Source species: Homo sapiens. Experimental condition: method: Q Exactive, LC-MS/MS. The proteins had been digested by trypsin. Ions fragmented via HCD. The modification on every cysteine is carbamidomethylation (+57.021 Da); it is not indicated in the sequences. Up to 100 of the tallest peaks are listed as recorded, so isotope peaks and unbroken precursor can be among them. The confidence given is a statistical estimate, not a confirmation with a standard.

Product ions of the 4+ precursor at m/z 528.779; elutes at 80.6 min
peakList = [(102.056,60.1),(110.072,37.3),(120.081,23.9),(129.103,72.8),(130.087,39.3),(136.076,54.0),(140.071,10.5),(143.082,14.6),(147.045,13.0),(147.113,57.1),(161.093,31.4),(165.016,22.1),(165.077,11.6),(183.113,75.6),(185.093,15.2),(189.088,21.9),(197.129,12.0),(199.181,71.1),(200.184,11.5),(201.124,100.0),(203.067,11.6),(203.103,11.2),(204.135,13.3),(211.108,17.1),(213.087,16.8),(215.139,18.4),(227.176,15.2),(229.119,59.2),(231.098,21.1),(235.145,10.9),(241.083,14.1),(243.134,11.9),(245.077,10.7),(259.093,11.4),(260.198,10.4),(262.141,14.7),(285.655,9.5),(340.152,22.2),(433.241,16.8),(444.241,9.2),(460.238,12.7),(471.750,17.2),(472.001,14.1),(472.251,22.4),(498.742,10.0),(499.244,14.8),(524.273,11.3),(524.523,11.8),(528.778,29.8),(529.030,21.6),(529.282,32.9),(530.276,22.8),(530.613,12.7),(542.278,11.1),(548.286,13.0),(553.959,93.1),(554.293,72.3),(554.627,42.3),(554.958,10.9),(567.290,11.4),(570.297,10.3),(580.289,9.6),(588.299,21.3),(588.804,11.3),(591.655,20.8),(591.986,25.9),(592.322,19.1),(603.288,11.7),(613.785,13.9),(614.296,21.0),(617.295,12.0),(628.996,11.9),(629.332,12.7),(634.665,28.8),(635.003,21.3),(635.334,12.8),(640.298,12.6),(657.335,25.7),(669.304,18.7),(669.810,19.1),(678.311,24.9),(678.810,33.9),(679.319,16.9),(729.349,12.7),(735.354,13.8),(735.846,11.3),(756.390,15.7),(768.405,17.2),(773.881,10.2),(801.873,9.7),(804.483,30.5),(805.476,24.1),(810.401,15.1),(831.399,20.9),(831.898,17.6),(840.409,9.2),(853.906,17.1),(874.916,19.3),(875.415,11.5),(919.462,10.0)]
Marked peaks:
imm(E)	102.06
imm(H)	110.07
y1-H2O+	129.10
y1-NH3+	130.09
imm(Y)	136.08
y1+	147.11
a2+	183.11
y2+	204.14
b2+	211.11
y6++	285.66
b3+	340.15
y5+	433.24
y9++	460.24
b5+	524.27
prec-NH3++++	524.52
prec++++	528.78
prec++++ isotope	529.03
prec++++ 2nd isotope	529.28
y16+++	553.96
y16+++ isotope	554.29
y16+++ 2nd isotope	554.63
y16+++ 3rd isotope	554.96
y6+	570.30
y17+++	591.66
y17+++ isotope	591.99
y17+++ 2nd isotope	592.32
y18+++	634.67
y18+++ isotope	635.00
y18+++ 2nd isotope	635.33
y7-NH3+	640.30
y7+	657.34
y8+	756.39
y9+	919.46
Sequences that fit:
#1 (-17.03)-QVEIAQREGAKYVSHGATGK	0.99
PTMs: cyclisation to pyroglutamate on the N-terminus; Molecular formula: C91H146N28O30; Theoretical neutral mass: 2111.0760 Da; Source protein: Argininosuccinate synthase (ASS1, P00966); Position in protein: 102-121